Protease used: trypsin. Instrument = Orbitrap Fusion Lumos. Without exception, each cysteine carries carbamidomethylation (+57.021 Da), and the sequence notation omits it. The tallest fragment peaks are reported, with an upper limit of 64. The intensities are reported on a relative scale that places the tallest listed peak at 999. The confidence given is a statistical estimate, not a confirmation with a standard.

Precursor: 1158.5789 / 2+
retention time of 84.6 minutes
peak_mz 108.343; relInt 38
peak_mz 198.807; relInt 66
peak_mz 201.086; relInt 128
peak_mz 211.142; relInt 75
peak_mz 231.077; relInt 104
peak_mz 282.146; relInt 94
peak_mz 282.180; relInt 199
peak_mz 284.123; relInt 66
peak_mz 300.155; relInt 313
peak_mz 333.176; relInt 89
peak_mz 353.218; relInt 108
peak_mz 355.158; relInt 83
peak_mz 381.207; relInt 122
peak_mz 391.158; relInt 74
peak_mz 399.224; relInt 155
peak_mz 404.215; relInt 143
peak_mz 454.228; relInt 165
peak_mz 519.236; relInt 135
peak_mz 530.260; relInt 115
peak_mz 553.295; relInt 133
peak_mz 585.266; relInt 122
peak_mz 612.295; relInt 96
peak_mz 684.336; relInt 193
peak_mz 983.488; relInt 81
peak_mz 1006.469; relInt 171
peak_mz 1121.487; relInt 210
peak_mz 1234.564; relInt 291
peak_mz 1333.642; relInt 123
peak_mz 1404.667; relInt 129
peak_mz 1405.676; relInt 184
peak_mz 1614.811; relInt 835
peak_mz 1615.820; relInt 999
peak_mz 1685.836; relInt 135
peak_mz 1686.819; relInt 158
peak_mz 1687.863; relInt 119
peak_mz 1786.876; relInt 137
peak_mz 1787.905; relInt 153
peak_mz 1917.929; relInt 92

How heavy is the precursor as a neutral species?
With 1.00728 as the proton mass, (m/z − 1.00728) × 2 = 2315.143 Da.

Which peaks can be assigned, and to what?
y3 (333.176) | y4 (404.215) | y5 (519.236) | y10 (1006.469) | y11 (1121.487) | y12 (1234.564) | y13 (1333.642) | y14 (1404.667) | y16 (1614.811) | y17 (1685.836) | y18 (1786.876) | y19 (1917.929) | b2 (201.086) | b3 (300.155) | b4 (399.224) | b5 (530.260) | b3-H2O (282.146) | b4-H2O (381.207) | b7-H2O (684.336) | PI internal (211.142) | API internal (282.180) | APIA internal (353.218) | y14 isotope (1405.676) | y16 isotope (1615.820)

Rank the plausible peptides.
EAVVMTAPIAVLDSEASLDAADK, 0.99

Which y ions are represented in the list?
y3, y4, y5, y10, y11, y12, y13, y14, y16, y17, y18 and y19.

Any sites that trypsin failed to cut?
Missed cleavages: none.

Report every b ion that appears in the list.
b2, b3, b4 and b5.